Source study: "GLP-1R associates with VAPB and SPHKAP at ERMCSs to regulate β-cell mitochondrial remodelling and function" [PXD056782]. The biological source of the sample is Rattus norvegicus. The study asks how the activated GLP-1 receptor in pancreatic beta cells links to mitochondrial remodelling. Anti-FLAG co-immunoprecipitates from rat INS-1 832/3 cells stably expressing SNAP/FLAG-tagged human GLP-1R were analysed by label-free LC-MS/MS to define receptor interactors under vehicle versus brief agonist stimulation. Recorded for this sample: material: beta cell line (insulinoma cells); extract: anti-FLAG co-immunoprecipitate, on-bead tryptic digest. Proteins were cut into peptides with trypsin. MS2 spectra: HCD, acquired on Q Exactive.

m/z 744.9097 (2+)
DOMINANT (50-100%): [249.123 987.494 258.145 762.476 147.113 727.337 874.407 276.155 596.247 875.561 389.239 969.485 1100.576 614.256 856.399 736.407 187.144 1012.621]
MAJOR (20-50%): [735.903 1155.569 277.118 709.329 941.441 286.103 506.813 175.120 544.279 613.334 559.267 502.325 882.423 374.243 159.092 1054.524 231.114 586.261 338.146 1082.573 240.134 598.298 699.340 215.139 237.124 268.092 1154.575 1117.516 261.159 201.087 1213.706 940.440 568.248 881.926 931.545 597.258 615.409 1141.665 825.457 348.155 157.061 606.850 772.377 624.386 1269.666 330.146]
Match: EFAEHIFLLLEK (prob. 99%)
Monoisotopic mass: 1487.8024 Da | Precursor mass error: +1.6 ppm | Matched intensity: 65% | Protein: N-acylneuraminate cytidylyltransferase (Cmas, P69060) | Organism: Rattus norvegicus | Order taken from the database: E1-F2
Assigned peaks:
m/z 147.11: y1
m/z 201.09: int. AE
m/z 249.12: a2
m/z 258.15: y2-H2O
m/z 261.16: int. IF
m/z 276.16: y2
m/z 277.12: b2
m/z 330.15: b3-H2O
m/z 338.15: int. AEH
m/z 348.16: b3
m/z 374.24: int. IFL
m/z 389.24: y3
m/z 502.33: y4
m/z 506.81: y8 2+
m/z 586.26: a5
m/z 596.25: b5-H2O
m/z 606.85: y10 2+
m/z 614.26: b5
m/z 615.41: y5
m/z 709.33: b6-H2O
m/z 727.34: b6
m/z 735.90: precursor-H2O 2+
m/z 736.41: precursor-H2O 2+ 13C
m/z 762.48: y6
m/z 856.40: b7-H2O
m/z 874.41: b7
m/z 875.56: y7
m/z 969.49: b8-H2O
m/z 987.49: b8
m/z 1012.62: y8
m/z 1082.57: b9-H2O
m/z 1100.58: b9
m/z 1141.67: y9